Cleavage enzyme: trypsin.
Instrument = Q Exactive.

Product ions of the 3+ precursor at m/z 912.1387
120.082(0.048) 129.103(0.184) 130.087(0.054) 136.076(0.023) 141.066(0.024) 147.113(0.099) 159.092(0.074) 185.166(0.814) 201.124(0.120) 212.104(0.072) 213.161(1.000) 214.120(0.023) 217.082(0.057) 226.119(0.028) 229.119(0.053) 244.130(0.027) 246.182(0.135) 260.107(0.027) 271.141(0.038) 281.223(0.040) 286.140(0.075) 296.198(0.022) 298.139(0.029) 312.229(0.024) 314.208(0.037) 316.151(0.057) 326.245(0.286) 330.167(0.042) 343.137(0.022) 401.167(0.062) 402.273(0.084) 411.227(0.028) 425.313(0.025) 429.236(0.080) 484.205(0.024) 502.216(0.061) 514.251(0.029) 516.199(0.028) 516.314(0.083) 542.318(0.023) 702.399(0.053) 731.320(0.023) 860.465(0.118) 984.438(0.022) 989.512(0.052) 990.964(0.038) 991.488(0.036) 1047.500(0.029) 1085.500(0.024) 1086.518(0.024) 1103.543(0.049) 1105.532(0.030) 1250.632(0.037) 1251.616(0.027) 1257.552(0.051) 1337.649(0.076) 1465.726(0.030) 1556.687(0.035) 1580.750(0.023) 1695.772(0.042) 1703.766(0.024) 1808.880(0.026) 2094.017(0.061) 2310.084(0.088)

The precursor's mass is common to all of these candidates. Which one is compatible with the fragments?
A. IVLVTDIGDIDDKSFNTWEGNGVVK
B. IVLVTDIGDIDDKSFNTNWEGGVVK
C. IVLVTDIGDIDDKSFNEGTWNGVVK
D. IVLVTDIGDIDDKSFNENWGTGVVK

C
Ion matches (b and y): 19 for A, 18 for B, 21 for C and 19 for D.

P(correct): 0.99
Matched peaks:
120.082  imm. F
129.103  y1-H2O
130.087  y1-NH3
147.113  y1
159.092  imm. W
185.166  a2
201.124  int(VT)
213.161  b2
217.082  int(TD)
229.119  int(DI)
244.130  int(DK)
246.182  y2
271.141  int(NGV)
286.140  int(DIG)
296.198  int(LVT-H2O)
298.139  int(VTD-H2O)
312.229  int(VLV)
314.208  int(LVT)
316.151  int(VTD)
326.245  b3
330.167  int(TDI)
401.167  int(DIGD)
402.273  y4
425.313  b4
429.236  int(LVTD)
516.314  y5
702.399  y6
860.465  y8
989.512  y9
990.964  y18 2+
1047.500  y19 2+
1086.518  y10-NH3
1103.543  y10
1250.632  y11
1337.649  y12
1465.726  y13
1580.750  y14
1695.772  y15
1808.880  y16
2094.017  y19
2310.084  y21